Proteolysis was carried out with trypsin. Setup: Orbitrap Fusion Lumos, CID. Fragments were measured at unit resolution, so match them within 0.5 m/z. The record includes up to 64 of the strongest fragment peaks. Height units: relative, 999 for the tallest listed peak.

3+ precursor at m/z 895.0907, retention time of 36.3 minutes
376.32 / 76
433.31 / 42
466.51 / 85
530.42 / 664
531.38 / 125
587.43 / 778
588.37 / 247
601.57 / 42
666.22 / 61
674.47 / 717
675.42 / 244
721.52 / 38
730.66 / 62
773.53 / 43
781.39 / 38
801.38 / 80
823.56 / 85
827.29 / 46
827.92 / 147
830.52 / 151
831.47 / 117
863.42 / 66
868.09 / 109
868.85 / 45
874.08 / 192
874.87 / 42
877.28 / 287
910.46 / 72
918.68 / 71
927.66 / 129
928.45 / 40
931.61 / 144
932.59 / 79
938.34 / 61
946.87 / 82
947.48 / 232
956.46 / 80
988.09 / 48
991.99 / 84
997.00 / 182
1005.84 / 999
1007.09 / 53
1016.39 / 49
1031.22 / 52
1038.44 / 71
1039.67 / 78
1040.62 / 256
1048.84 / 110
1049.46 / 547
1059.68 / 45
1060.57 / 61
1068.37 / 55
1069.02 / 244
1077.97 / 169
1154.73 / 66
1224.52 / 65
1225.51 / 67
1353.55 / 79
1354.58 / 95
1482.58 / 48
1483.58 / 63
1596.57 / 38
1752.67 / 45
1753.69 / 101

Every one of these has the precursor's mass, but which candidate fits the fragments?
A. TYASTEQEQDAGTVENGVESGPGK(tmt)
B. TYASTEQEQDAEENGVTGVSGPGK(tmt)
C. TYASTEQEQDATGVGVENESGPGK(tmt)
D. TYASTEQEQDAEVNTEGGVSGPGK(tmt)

TYASTEQEQDAEENGVTGVSGPGK(tmt), listed as B.

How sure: 99%
Annotated peaks: 376.32 [y1], 433.31 [y2], 466.51 [y8(2+)], 530.42 [y3], 531.38 [y3 M+1], 587.43 [y4], 588.37 [y4 M+1], 601.57 [y11(2+)], 674.47 [y5], 675.42 [y5 M+1], 721.52 [y13-H2O(2+)], 730.66 [y13(2+)], 773.53 [y6], 781.39 [b7], 823.56 [y15(2+)], 827.29 [b15(2+)], 830.52 [y7], 868.09 [b16-H2O(2+)], 877.28 [b16(2+)], 910.46 [b8], 927.66 [b17(2+)], 931.61 [y8], 932.59 [y8 M+1], 946.87 [b18-H2O(2+)], 1005.84 [b19(2+)], 1038.44 [b9], 1048.84 [b20(2+)], 1154.73 [b23(2+)], 1224.52 [b11], 1353.55 [b12], 1482.58 [b13], 1596.57 [b14], 1752.67 [b16]